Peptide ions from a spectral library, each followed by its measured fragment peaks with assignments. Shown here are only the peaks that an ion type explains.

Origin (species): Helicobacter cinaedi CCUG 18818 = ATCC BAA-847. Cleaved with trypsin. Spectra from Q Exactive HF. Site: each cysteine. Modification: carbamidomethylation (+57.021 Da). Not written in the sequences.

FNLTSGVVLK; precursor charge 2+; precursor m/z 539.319
120.081 Th / 100 = F immonium
129.102 Th / 9 = y1-H2O
130.087 Th / 7 = y1-NH3
147.113 Th / 12 = y1
187.144 Th / 2 = internal-LT-CO
200.140 Th / 6 = internal-NL-CO
215.139 Th / 4 = internal-LT
228.098 Th / 2 = internal-TSG-H2O
228.135 Th / 2 = internal-NL
234.123 Th / 10 = a2
242.186 Th / 3 = y2-H2O
244.130 Th / 11 = internal-SGV
245.093 Th / 22 = b2-NH3
246.108 Th / 2 = internal-TSG
256.166 Th / 4 = internal-GVV
260.197 Th / 20 = y2
262.118 Th / 51 = b2
343.198 Th / 9 = internal-SGVV
345.178 Th / 8 = internal-TSGV
359.264 Th / 14 = y3
375.203 Th / 3 = b3
458.331 Th / 2 = y4
459.225 Th / 3 = b4-NH3
515.355 Th / 7 = y5
602.387 Th / 26 = y6
685.428 Th / 2 = y7-H2O
703.435 Th / 37 = y7
798.507 Th / 2 = y8-H2O
816.519 Th / 24 = y8
913.538 Th / 4 = y9-NH3
930.559 Th / 8 = y9
Confidence in the match: very high

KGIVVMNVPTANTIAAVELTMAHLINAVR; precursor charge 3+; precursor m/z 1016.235
175.120 Th / 13 = y1
270.147 Th / 12 = internal-PTA
270.181 Th / 13 = internal-GIV
299.206 Th / 11 = b3
345.160 Th / 15 = internal-VMN
384.188 Th / 19 = internal-PTAN
398.276 Th / 28 = b4
411.751 Th / 18 = y7++
459.269 Th / 18 = y4
469.348 Th / 11 = a5
497.344 Th / 29 = b5
563.317 Th / 11 = y10++
572.350 Th / 18 = y5
628.381 Th / 22 = b6
654.363 Th / 46 = b13-H2O++
654.856 Th / 35 = b13-NH3++
663.369 Th / 60 = b13++
685.429 Th / 26 = y6
710.899 Th / 17 = b14-H2O++
725.400 Th / 11 = b7-NH3
742.427 Th / 17 = b7
755.432 Th / 12 = b15++
813.499 Th / 11 = a8
822.494 Th / 59 = y7
823.487 Th / 20 = b8-H2O
841.494 Th / 100 = b8
893.530 Th / 56 = y8
1024.563 Th / 40 = y9
1039.589 Th / 11 = b10
1095.098 Th / 11 = y21-NH3++
1103.599 Th / 30 = y21++
1110.633 Th / 18 = b11
1125.622 Th / 74 = y10
1238.708 Th / 40 = y11
1325.729 Th / 19 = b13
1367.739 Th / 80 = y12
1466.817 Th / 45 = y13
1537.853 Th / 36 = y14
1608.887 Th / 53 = y15
Confidence in the match: very high

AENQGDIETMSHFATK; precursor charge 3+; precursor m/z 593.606
102.055 Th / 37 = E immonium
110.072 Th / 38 = H immonium
120.081 Th / 16 = F immonium
129.102 Th / 65 = y1-H2O
130.086 Th / 37 = y1-NH3
147.113 Th / 61 = y1
173.092 Th / 100 = a2
201.087 Th / 54 = b2
243.109 Th / 32 = internal-NQ
248.161 Th / 19 = y2
319.198 Th / 20 = y3
461.725 Th / 11 = y8++
466.267 Th / 28 = y4
517.241 Th / 20 = y9-H2O++
603.327 Th / 23 = y5
668.818 Th / 12 = y12++
690.360 Th / 52 = y6
724.331 Th / 14 = y13-NH3++
922.445 Th / 66 = y8
1033.478 Th / 20 = y9-H2O
1051.488 Th / 51 = y9
1164.576 Th / 12 = y10
1336.620 Th / 18 = y12
Confidence in the match: very high

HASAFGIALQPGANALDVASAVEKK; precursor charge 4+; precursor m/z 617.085
101.071 Th / 13 = Q immonium
110.071 Th / 12 = H immonium
120.081 Th / 20 = F immonium
129.102 Th / 48 = y1-H2O
147.113 Th / 16 = y1
209.103 Th / 13 = b2
226.118 Th / 12 = internal-PGA
240.134 Th / 17 = internal-VAS-H2O
242.150 Th / 13 = internal-GIA
257.124 Th / 12 = internal-ANA
258.144 Th / 15 = internal-VAS
340.161 Th / 12 = internal-PGAN
342.676 Th / 20 = b7++
378.194 Th / 12 = b8++
411.197 Th / 18 = internal-PGANA
571.262 Th / 62 = b6
656.355 Th / 19 = a7
661.389 Th / 16 = y6
684.346 Th / 65 = b7
726.889 Th / 10 = y15-NH3++
727.390 Th / 21 = a8
732.431 Th / 22 = y7
735.401 Th / 100 = y15++
755.382 Th / 85 = b8
790.423 Th / 13 = y16-H2O++
790.922 Th / 16 = y16-NH3++
831.494 Th / 18 = y8
868.466 Th / 13 = b9
946.516 Th / 29 = y9
1059.603 Th / 25 = y10
Confidence in the match: very high

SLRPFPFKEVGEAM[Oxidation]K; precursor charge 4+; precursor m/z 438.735
102.055 Th / 8 = E immonium
120.081 Th / 37 = F immonium
129.102 Th / 100 = y1-H2O
130.087 Th / 13 = y1-NH3
147.113 Th / 21 = y1
173.128 Th / 72 = a2
179.116 Th / 12 = b3++
201.123 Th / 17 = b2
230.150 Th / 10 = y2-CH4SO
294.147 Th / 14 = y2
301.186 Th / 16 = y3-CH4SO
357.224 Th / 58 = b3
365.185 Th / 21 = y3
401.229 Th / 8 = b10+++
405.214 Th / 8 = internal-FKE
487.252 Th / 21 = y5-CH4SO
502.267 Th / 13 = internal-PFKE
542.803 Th / 10 = b9-H2O++
544.289 Th / 12 = y10-CH4SO++
551.248 Th / 27 = y5
576.294 Th / 13 = y10++
586.319 Th / 15 = y6-CH4SO
650.316 Th / 13 = y6
715.361 Th / 24 = y7-CH4SO
779.358 Th / 16 = y7
817.469 Th / 9 = a7
843.458 Th / 19 = y8-CH4SO
845.467 Th / 9 = b7
907.455 Th / 11 = y8
Confidence in the match: very high

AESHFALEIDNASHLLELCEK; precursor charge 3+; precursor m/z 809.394
110.072 Th / 100 = H immonium
120.081 Th / 26 = F immonium
129.102 Th / 50 = y1-H2O
130.086 Th / 25 = y1-NH3
133.043 Th / 15 = C(cam) immonium
147.113 Th / 38 = y1
157.133 Th / 15 = internal-AL-CO
173.092 Th / 19 = a2
185.128 Th / 25 = internal-AL
197.104 Th / 26 = internal-SH-CO
201.087 Th / 16 = b2
215.139 Th / 17 = internal-LE-CO
225.098 Th / 57 = internal-SH
243.133 Th / 20 = internal-LE
258.145 Th / 26 = y2-H2O
276.155 Th / 22 = y2
285.135 Th / 15 = internal-HF
372.168 Th / 15 = internal-SHF
397.183 Th / 31 = a4
407.167 Th / 21 = b4-H2O
425.178 Th / 44 = b4
436.186 Th / 51 = y3
443.200 Th / 15 = internal-SHFA
521.274 Th / 21 = y8++
544.252 Th / 35 = a5
549.270 Th / 44 = y4
572.245 Th / 46 = b5
643.283 Th / 43 = b6
657.336 Th / 14 = y11++
678.316 Th / 32 = y5
752.835 Th / 14 = b14-H2O++
756.366 Th / 31 = b7
761.849 Th / 16 = b14++
791.395 Th / 74 = y6
885.407 Th / 46 = b8
892.450 Th / 19 = y15++
904.480 Th / 59 = y7
927.967 Th / 21 = y16++
1001.511 Th / 14 = y17++
1041.540 Th / 33 = y8
1113.523 Th / 20 = b10
1128.570 Th / 33 = y9
1129.576 Th / 40 = y9 isotope
1199.613 Th / 19 = y10
1385.628 Th / 16 = b13
1428.682 Th / 19 = y12
Confidence in the match: very high